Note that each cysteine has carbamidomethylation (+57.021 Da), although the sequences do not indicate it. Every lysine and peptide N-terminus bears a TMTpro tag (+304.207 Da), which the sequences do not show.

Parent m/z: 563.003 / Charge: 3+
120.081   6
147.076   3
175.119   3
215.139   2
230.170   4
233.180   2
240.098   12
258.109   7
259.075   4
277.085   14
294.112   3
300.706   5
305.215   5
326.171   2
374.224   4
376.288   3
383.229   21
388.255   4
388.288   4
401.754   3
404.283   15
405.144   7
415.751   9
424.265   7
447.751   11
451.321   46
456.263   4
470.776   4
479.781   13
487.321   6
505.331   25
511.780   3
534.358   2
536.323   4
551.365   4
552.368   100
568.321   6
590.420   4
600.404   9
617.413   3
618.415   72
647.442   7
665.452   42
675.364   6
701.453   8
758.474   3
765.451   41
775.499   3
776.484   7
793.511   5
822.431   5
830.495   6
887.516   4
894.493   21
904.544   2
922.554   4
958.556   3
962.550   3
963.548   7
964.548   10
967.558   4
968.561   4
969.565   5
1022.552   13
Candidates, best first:
- VTLM(ox)EQLTK (very high)
Formula: C62[13C]14H133N13[15N]4O22S | Monoisotopic mass: 1685.9883 Da | Matched intensity: 74% | Bond coverage: 8 of 8 | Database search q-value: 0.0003 | Source protein: Glucose 1,6-bisphosphate synthase (Pgm2l1, Q8CAA7) | Protein positions: 468-476 | Species: Mus musculus
Explained peaks:
m/z 451.321: y1
m/z 552.368: y2
m/z 665.452: y3
m/z 793.511: y4
m/z 922.554: y5
m/z 404.283: b1
m/z 505.331: b2
m/z 618.415: b3
m/z 765.451: b4
m/z 894.493: b5
m/z 1022.552: b6
m/z 534.358: y2-H2O
m/z 647.442: y3-H2O
m/z 775.499: y4-H2O
m/z 776.484: y4-NH3
m/z 388.255: y4-H2O^2
m/z 904.544: y5-H2O
m/z 487.321: b2-H2O
m/z 600.404: b3-H2O
m/z 701.453: b4-CH4SO
m/z 830.495: b5-CH4SO
m/z 958.556: b6-CH4SO
m/z 376.288: a1
m/z 590.420: a3
m/z 215.139: TL internal
m/z 240.098: EQ-H2O internal
m/z 258.109: EQ internal
m/z 259.075: M(ox)E-H2O internal
m/z 277.085: M(ox)E internal
m/z 405.144: M(ox)EQ internal
m/z 305.215: whole tag

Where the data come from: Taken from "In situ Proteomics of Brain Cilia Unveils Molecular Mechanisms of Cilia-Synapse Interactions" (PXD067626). Origin (species): Mus musculus. The sample: extract: streptavidin-enriched biotinylated proteins; fraction: fraction 7. Digest: trypsin. Spectra were acquired by HCD fragmentation.